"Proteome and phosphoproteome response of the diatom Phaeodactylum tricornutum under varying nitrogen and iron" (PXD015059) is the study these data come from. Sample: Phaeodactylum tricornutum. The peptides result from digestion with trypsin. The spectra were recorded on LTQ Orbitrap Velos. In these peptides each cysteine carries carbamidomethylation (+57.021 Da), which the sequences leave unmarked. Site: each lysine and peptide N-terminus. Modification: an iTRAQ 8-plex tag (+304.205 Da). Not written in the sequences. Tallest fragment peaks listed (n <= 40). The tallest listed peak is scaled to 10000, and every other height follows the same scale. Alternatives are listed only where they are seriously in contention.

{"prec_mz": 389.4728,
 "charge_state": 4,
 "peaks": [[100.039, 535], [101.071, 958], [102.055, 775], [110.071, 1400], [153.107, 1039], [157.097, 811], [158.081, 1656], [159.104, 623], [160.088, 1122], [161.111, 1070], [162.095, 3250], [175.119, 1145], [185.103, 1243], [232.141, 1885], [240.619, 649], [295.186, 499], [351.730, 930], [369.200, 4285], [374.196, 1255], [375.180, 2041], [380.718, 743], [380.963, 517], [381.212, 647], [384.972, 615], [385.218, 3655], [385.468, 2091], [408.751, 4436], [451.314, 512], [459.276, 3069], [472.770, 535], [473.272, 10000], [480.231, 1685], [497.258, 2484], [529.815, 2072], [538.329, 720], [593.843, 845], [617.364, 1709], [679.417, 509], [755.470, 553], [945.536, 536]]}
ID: RQLNELQHGR
Est. probability: 99%
Modifications: only the fixed ones
Chemical formula: C58[13C]7H111N24[15N]O19
Taxon: Phaeodactylum tricornutum
Precursor neutral mass: 1553.862 Da
Order not shown by the fragments: R1-Q2
Fragment annotation: 473.272 (b5^2+), 408.751 (b4^2+), 369.200 (y3), 385.218 (precursor-17^4+), 497.258 (y4), 385.468 (precursor-17^4+ isotope), 529.815 (b6^2+), 232.141 (y2), 480.231 (y4-17), 110.071 (immonium H), 185.103 (y3^2+), 175.119 (y1), 101.071 (immonium Q), 351.730 (b3^2+), 593.843 (b7^2+), 102.055 (immonium E), 240.619 (y4-17^2+), 384.972 (precursor-18^4+), 945.536 (b5), 295.186 (b2^2+)